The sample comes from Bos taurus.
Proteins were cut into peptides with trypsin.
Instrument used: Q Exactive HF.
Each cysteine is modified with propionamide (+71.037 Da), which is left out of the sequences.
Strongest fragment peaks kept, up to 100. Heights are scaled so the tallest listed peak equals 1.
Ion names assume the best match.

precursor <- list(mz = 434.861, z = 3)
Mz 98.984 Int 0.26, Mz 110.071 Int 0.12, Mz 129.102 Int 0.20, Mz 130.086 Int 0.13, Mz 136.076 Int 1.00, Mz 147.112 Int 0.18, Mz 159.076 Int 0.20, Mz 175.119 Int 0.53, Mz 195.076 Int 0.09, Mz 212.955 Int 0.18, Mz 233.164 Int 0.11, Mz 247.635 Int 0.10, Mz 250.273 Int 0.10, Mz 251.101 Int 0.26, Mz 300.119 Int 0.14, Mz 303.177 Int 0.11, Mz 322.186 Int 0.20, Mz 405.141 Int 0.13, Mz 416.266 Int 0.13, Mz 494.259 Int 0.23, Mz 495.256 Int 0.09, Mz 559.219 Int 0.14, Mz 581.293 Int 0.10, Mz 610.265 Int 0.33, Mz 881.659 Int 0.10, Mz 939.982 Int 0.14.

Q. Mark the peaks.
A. 147.112 y1 +K, 494.259 y4 +PSY, 247.635 y4(2+), 581.293 y5 +S, 405.141 b3 +TCE, 559.219 b5 +PG, 129.102 y1-18, 130.086 y1-17, 136.076 Imm-Y

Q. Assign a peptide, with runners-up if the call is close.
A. TCEPGYSPSYK
Assignment confidence: 99%
Lower-ranked matches: none in contention

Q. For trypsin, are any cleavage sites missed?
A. No site was missed.